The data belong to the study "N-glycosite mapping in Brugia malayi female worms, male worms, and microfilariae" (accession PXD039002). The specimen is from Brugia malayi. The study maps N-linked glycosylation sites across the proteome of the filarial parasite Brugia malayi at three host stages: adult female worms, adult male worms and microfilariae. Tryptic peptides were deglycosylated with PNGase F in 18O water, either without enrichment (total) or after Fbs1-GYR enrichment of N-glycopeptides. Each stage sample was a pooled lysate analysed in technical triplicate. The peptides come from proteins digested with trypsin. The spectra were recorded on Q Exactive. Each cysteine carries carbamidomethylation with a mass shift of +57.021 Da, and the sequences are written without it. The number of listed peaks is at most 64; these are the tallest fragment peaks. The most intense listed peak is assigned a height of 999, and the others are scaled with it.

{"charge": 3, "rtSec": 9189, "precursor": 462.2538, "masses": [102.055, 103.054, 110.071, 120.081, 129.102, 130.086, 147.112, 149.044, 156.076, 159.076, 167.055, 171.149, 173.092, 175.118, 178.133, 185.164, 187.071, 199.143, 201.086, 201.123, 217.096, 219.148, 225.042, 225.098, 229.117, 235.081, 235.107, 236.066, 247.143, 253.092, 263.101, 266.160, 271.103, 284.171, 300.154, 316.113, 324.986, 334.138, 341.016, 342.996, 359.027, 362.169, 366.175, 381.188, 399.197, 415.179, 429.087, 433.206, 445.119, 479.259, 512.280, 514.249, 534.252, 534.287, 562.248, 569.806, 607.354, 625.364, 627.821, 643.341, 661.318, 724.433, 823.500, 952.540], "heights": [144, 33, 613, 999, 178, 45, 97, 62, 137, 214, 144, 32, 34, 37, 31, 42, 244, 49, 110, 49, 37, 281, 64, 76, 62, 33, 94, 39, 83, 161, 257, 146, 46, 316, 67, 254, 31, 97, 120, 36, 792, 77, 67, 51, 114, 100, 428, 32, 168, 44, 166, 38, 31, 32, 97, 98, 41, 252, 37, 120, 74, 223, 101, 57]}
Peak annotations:
m/z 147.112: y1 +K
m/z 284.171: y2 +H
m/z 399.197: y3 +D
m/z 512.280: y4 +L
m/z 625.364: y5 +I
m/z 724.433: y6 +V
m/z 823.500: y7 +V
m/z 952.540: y8 +E
m/z 569.806: y10(2+) +DA
m/z 643.341: y11(2+) +F
m/z 247.143: b2 +VF
m/z 362.169: b3 +D
m/z 433.206: b4 +A
m/z 562.248: b5 +E
m/z 661.318: b6 +V
m/z 129.102: y1-18
m/z 130.086: y1-17
m/z 266.160: y2-18
m/z 381.188: y3-18
m/z 607.354: y5-18
m/z 219.148: a2
m/z 534.252: a5
m/z 159.076: int DA-28
m/z 171.149: int VV-28
m/z 173.092: int AE-28
m/z 187.071: int DA
m/z 199.143: int VV
m/z 201.086: int AE
m/z 201.123: int EV-28
m/z 225.098: int DH-28
m/z 229.117: int EV
m/z 235.107: int FD-28
m/z 253.092: int DH
m/z 263.101: int FD
m/z 300.154: int AEV
m/z 316.113: int DAE
m/z 334.138: int FDA
m/z 366.175: int LDH
m/z 415.179: int DAEV
m/z 479.259: int ILDH
m/z 102.055: E immonium
m/z 110.071: H immonium
m/z 120.081: F immonium
Suggested sequence: VFDAEVVILDHK - confident
Modified residues: none
Monoisotopic mass: 1383.7398 Da
Intensity explained: 73%
Backbone bonds with an ion: 11 of 11
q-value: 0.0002
Precursor neutral mass: 1383.740 Da